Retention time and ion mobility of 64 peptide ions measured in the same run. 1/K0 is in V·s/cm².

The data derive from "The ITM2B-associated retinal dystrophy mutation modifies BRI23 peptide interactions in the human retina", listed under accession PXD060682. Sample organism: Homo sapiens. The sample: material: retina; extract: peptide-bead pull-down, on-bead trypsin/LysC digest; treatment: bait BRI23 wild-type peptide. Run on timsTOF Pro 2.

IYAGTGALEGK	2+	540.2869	14.9	0.875
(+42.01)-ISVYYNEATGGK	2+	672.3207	17.7	0.947
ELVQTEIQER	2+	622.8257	16.4	0.926
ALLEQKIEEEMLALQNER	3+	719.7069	41.6	0.987
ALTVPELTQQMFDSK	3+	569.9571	39.4	0.850
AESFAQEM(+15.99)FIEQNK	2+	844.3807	32.3	1.077
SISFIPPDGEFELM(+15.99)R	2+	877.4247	37.9	1.097
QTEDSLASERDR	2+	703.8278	7.4	0.977
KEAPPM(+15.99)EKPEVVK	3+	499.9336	10.1	0.879
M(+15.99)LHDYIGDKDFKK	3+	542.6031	13.3	0.836
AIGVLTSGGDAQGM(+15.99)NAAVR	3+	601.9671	19.8	0.891
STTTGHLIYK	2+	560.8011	10.7	0.899
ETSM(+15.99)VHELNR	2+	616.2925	7.1	0.906
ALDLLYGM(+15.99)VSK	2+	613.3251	37.5	0.933
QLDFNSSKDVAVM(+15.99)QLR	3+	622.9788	30.4	0.911
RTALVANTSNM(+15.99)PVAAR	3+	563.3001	11.5	0.863
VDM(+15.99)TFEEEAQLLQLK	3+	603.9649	40.3	0.878
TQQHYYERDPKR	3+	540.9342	5.4	0.790
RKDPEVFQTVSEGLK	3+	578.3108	22.1	0.904
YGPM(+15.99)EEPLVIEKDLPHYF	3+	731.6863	39.0	0.984
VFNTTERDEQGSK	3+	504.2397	7.2	0.764
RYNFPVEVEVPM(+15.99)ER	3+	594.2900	32.8	0.909
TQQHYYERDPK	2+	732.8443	6.0	0.992
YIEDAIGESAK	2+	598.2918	16.0	0.914
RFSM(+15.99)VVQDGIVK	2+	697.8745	18.0	0.985
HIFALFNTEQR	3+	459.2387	30.4	0.786
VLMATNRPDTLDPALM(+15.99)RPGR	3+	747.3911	22.8	0.992
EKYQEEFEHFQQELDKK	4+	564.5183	29.6	0.792
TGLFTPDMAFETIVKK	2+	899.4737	39.1	1.170
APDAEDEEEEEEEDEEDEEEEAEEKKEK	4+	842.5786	14.7	1.009
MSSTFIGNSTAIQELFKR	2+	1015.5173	38.5	1.238
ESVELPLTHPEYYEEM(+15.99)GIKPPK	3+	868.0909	33.7	1.070
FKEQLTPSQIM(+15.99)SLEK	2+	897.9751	30.9	1.132
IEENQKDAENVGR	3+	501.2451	7.1	0.791
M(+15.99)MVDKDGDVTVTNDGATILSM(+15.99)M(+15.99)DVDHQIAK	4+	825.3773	38.7	1.048
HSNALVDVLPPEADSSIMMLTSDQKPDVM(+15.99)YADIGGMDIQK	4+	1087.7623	41.9	1.194
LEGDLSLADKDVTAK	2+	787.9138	20.2	1.052
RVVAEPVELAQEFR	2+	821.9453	31.2	1.068
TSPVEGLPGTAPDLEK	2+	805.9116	26.3	1.049
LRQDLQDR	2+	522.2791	6.7	0.855
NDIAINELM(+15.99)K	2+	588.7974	30.0	0.895
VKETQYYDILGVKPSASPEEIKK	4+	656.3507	26.3	0.941
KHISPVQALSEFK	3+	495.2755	25.6	0.786
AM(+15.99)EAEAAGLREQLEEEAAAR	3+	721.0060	31.3	0.980
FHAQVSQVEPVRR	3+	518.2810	12.1	0.829
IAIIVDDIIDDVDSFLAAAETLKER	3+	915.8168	42.6	1.165
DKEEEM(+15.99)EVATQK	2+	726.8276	10.1	0.973
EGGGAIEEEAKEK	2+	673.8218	8.1	0.992
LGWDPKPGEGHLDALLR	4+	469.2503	31.7	0.861
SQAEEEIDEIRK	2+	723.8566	15.9	1.009
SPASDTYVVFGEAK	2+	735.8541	27.2	1.019
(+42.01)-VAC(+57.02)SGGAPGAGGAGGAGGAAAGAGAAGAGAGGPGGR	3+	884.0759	20.3	1.134
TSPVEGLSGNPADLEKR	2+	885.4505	21.5	1.156
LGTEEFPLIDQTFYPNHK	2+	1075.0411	37.4	1.230
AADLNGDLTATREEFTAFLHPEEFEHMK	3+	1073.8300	41.3	1.213
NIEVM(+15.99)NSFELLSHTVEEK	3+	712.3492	40.2	0.966
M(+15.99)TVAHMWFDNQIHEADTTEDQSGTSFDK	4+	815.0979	29.3	1.003
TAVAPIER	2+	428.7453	11.0	0.792
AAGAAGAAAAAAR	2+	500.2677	7.9	0.893
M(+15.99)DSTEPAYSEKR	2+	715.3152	8.0	0.971
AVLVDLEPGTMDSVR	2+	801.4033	29.0	1.070
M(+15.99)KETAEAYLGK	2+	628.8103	13.9	0.962
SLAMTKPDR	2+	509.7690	8.5	0.852
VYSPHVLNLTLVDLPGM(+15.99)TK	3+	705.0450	37.5	0.897